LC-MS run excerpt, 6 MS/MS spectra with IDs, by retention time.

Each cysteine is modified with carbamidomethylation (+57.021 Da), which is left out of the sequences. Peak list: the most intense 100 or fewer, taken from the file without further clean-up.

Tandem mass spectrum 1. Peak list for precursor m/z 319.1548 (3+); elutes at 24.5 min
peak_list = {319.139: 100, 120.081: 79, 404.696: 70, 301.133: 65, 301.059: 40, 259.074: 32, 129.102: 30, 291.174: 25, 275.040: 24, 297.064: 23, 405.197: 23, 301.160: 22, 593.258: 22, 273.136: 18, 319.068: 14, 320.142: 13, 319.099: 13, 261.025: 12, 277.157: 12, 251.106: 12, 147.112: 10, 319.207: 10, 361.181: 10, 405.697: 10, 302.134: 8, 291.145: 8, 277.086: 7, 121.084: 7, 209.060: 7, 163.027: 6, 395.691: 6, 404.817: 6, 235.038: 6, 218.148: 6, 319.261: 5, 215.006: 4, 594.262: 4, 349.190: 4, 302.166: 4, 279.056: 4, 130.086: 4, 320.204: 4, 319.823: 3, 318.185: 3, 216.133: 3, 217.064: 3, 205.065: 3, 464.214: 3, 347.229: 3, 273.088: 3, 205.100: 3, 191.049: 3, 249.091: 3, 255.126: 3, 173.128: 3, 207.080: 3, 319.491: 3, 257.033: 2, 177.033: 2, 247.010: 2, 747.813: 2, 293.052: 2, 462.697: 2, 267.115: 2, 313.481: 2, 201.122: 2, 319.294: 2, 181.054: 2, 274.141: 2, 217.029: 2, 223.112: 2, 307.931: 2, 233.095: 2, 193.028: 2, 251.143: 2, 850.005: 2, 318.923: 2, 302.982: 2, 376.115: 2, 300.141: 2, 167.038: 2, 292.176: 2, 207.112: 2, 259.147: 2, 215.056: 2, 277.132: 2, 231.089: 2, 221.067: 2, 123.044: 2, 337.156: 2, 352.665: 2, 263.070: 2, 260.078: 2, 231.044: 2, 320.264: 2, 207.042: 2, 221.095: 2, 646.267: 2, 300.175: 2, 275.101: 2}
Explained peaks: y1 = 147.11 | y2 = 218.15 | y3 = 349.19 | y4 = 464.21 | y5 = 593.26 | y6(2+) = 361.18 | y7(2+) = 404.70 | y1-H2O = 129.10 | y1-NH3 = 130.09 | y2-NH3 = 201.12 | y6-NH3(2+) = 352.67 | y7-H2O(2+) = 395.69 | a2 = 207.11 | p-NH3(3+) = 313.48 | EDM internal = 376.12 | Imm-F = 120.08 | Imm-F+i = 121.08 | y7(2+)+i = 405.20 | y7(2+)+2i = 405.70 | y5+i = 594.26
Proposed sequence: FSKEDMAK 99%
Modifications: none
Calculated mass: 954.4481 Da
Taxon: Homo sapiens

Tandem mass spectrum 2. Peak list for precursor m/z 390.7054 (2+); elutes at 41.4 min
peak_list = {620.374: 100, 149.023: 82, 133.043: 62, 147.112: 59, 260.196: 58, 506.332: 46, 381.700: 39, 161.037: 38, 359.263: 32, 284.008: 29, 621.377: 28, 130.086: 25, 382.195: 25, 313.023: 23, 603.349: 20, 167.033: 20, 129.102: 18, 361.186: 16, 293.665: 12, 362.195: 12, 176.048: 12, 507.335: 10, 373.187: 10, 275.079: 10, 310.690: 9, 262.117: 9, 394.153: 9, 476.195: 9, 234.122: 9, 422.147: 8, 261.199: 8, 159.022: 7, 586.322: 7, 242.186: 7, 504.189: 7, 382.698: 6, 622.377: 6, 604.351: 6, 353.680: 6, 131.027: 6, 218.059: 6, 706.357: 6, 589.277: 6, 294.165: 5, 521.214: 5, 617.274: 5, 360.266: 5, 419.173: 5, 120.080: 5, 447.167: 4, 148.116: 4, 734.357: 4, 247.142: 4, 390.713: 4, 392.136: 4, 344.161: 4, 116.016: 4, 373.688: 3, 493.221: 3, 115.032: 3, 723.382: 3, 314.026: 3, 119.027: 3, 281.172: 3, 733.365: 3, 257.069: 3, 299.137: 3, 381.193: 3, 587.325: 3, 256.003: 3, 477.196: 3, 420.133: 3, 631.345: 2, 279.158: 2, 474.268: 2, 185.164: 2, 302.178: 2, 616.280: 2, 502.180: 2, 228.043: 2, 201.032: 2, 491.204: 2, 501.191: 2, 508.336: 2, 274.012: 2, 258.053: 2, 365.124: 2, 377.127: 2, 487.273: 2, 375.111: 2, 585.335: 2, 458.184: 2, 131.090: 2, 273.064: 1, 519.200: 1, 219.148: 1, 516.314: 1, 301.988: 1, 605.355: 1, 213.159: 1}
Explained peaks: y1 = 147.11 | y2 = 260.20 | y3 = 359.26 | y4 = 506.33 | y5 = 620.37 | y5(2+) = 310.69 | b2 = 275.08 | b3 = 422.15 | b4 = 521.21 | y1-H2O = 129.10 | y1-NH3 = 130.09 | y2-H2O = 242.19 | y5-NH3 = 603.35 | y5-NH3(2+) = 302.18 | b2-H2O = 257.07 | b2-NH3 = 258.05 | b4-NH3 = 504.19 | b5-NH3 = 617.27 | a1 = 133.04 | a3 = 394.15 | a4 = 493.22 | p-H2O(2+) = 381.70 | p-NH3(2+) = 382.20 | VL-CO internal = 185.16 | VL internal = 213.16 | FV-CO internal = 219.15 | NF-CO internal = 234.12 | FV internal = 247.14 | NF internal = 262.12 | NFV internal = 361.19 | NFVL internal = 474.27 | Imm-F = 120.08 | y1-NH3+i = 131.09 | y1+i = 148.12 | y2+i = 261.20 | y3+i = 360.27 | p-NH3(2+)+i = 382.70 | y4+i = 507.34 | y4+2i = 508.34 | y5-NH3+i = 604.35 | y5-NH3+2i = 605.36 | y5+i = 621.38 | y5+2i = 622.38
Proposed sequence: CNFVLK 98%
Modifications: only the fixed ones
Calculated mass: 779.4000 Da
Taxon: Homo sapiens

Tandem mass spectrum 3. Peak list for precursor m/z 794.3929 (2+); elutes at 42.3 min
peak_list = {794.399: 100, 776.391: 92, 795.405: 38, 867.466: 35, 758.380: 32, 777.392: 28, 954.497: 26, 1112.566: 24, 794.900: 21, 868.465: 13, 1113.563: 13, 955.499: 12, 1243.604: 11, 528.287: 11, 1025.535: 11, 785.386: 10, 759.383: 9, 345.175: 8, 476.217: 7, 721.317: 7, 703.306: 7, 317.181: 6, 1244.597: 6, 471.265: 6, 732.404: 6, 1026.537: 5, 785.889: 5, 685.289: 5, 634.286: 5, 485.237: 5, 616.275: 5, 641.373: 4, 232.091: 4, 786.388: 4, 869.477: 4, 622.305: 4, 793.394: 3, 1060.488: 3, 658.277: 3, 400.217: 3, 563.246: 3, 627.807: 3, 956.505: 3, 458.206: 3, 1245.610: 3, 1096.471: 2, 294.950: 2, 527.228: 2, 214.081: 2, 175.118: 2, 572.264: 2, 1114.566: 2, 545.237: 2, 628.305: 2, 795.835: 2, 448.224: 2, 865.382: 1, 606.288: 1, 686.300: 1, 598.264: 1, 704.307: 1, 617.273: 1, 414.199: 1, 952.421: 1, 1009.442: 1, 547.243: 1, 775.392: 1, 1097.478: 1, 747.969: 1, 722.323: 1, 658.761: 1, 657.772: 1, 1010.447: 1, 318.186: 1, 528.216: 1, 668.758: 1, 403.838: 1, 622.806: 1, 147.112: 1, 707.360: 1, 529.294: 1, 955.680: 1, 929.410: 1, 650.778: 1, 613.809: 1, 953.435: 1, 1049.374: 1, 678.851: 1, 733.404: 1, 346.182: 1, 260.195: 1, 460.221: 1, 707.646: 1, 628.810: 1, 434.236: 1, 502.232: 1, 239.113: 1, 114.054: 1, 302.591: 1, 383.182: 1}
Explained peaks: y1 = 175.12 | y4 = 471.27 | y5 = 528.29 | y6 = 641.37 | y8 = 867.47 | y8(2+) = 434.24 | y9 = 954.50 | y10 = 1025.54 | y11 = 1112.57 | y12 = 1243.60 | y12(2+) = 622.31 | y13(2+) = 678.85 | y14(2+) = 707.36 | b3 = 232.09 | b4 = 345.18 | b5 = 476.22 | b6 = 563.25 | b7 = 634.29 | b8 = 721.32 | b11 = 1060.49 | b3-H2O = 214.08 | b5-H2O = 458.21 | b6-H2O = 545.24 | b7-H2O = 616.28 | b8-H2O = 703.31 | a4 = 317.18 | a5 = 448.22 | a7 = 606.29 | p-H2O(2+) = 785.39 | a4+i = 318.19 | b4+i = 346.18 | y5+i = 529.29 | b7-H2O+i = 617.27 | y12(2+)+i = 622.81 | b8-H2O+i = 704.31 | b8+i = 722.32 | p-H2O(2+)+i = 785.89 | p-H2O(2+)+2i = 786.39 | y8+i = 868.47 | y9+i = 955.50 | y9+2i = 956.51 | y10+i = 1026.54 | y11+i = 1113.56 | y11+2i = 1114.57 | y12+i = 1244.60 | y12+2i = 1245.61
Proposed sequence: SSGLMSASPELGPAQR 99%
Modifications: none
Calculated mass: 1586.7723 Da
Taxon: Homo sapiens

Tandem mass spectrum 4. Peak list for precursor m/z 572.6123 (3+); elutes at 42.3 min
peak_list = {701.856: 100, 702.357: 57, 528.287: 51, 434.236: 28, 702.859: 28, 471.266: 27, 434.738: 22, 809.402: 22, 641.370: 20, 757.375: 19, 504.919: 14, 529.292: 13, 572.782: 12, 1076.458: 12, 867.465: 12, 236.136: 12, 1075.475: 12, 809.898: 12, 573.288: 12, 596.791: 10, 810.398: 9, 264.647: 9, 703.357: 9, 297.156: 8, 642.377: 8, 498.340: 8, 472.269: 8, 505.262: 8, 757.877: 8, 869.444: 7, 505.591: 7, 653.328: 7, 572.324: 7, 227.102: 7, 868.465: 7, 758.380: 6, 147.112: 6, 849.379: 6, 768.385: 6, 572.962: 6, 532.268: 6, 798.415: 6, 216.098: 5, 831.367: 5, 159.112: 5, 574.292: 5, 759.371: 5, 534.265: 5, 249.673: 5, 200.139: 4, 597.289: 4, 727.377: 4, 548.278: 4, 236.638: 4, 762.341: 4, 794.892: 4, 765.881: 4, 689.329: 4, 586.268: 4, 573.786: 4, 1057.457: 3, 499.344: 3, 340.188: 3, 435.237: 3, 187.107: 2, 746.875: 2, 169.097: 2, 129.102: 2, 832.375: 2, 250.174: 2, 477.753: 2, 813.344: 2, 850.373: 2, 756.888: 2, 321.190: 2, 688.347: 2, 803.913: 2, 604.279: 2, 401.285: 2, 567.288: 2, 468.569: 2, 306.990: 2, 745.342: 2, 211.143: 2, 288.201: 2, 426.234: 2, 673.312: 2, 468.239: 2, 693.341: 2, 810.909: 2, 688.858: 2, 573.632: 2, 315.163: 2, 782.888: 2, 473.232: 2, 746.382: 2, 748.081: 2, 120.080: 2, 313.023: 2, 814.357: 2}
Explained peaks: y4 = 471.27 | y4(2+) = 236.14 | y5 = 528.29 | y5(2+) = 264.65 | y6 = 641.37 | y6(2+) = 321.19 | y8 = 867.47 | y8(2+) = 434.24 | y9(2+) = 477.75 | b3 = 216.10 | b6 = 473.23 | b7 = 604.28 | b9 = 762.34 | b10 = 849.38 | b12 = 1075.48 | y11-NH3(2+) = 548.28 | b7-H2O = 586.27 | b10-H2O = 831.37 | b12-H2O = 1057.46 | PAQ internal = 297.16 | PEL internal = 340.19 | y4(2+)+i = 236.64 | y8(2+)+i = 434.74 | y8(2+)+2i = 435.24 | y4+i = 472.27 | y5+i = 529.29 | y6+i = 642.38 | b10-H2O+i = 832.38 | y8+i = 868.47
Proposed sequence: AGSSGLMSASPELGPAQR 99%
Modifications: none
Calculated mass: 1714.8308 Da
Taxon: Homo sapiens

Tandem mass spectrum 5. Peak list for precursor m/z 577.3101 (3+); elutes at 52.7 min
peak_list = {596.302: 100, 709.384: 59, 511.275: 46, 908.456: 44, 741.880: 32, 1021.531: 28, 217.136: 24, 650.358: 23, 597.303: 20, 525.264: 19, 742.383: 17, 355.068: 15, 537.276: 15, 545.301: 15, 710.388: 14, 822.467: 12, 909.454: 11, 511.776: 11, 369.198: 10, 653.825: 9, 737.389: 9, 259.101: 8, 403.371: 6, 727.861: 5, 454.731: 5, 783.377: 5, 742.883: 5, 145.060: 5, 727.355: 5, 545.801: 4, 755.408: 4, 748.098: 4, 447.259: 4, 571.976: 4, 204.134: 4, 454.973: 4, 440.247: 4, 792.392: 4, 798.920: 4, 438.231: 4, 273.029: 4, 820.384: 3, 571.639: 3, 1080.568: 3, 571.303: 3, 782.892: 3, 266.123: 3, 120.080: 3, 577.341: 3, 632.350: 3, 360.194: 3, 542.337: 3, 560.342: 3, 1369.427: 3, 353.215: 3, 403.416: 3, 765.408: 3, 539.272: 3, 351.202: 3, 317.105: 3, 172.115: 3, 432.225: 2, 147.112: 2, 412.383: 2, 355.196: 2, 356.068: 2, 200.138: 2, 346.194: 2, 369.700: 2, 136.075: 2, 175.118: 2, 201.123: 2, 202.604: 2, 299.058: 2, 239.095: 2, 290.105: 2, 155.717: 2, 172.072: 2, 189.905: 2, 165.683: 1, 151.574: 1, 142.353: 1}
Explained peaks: y1 = 147.11 | y2 = 204.13 | y3 = 351.20 | y4 = 438.23 | y5 = 525.26 | y6 = 596.30 | y7 = 709.38 | y7(2+) = 355.20 | y8 = 822.47 | y11 = 1080.57 | b2 = 266.12 | b5 = 537.28 | b6 = 650.36 | b7 = 737.39 | b7(2+) = 369.20 | b9 = 908.46 | b9(2+) = 454.73 | b10 = 1021.53 | b10(2+) = 511.28 | y7-H2O(2+) = 346.19 | b6-H2O = 632.35 | b7-H2O(2+) = 360.19 | p-H2O(3+) = 571.30 | SG internal = 145.06 | GN internal = 172.07 | LS internal = 201.12 | SGN internal = 259.10 | Imm-F = 120.08 | b7(2+)+i = 369.70 | b10(2+)+i = 511.78 | p-H2O(3+)+i = 571.64 | p-H2O(3+)+2i = 571.98 | y6+i = 597.30 | y7+i = 710.39 | b9+i = 909.45
Proposed sequence: HQTLGLSGNLIASSFGK 99%
Modifications: none
Calculated mass: 1728.9159 Da
Taxon: Homo sapiens

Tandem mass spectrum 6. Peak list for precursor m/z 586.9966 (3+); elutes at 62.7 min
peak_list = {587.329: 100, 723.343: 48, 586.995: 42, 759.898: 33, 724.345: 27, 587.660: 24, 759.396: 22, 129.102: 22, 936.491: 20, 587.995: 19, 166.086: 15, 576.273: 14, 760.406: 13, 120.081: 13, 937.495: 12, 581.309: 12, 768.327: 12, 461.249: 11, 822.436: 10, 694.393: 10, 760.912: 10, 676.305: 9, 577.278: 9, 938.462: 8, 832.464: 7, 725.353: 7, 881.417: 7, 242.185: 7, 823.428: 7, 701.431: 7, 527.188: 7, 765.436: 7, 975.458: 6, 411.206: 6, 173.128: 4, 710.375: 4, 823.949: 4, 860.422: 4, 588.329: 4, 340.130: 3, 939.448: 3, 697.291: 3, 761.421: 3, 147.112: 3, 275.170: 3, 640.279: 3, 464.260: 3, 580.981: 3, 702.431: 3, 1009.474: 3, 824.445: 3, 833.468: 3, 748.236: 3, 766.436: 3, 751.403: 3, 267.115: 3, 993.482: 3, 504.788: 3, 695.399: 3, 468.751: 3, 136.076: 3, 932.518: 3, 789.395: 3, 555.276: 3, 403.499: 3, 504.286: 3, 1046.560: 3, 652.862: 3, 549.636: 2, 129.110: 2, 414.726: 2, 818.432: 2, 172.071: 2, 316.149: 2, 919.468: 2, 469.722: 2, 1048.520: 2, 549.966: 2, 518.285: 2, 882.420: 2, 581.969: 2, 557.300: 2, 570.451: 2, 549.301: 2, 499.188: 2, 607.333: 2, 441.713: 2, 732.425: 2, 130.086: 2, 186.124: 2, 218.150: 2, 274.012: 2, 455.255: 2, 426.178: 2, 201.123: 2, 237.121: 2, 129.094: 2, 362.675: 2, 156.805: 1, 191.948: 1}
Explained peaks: y1 = 147.11 | y2 = 218.15 | y3 = 275.17 | y4 = 461.25 | y5 = 576.27 | y6 = 723.34 | y9 = 993.48 | y1-H2O = 129.10 | y1-NH3 = 130.09 | y2-NH3 = 201.12 | y9-H2O = 975.46 | Imm-F = 120.08 | y5+i = 577.28 | y6+i = 724.35 | y6+2i = 725.35
Proposed sequence: ALVKGLLAGNVFDWGAK 90%
Modifications: none
Calculated mass: 1757.9828 Da
Taxon: Homo sapiens

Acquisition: This one is from Homo sapiens. Note that fragmentation was by HCD.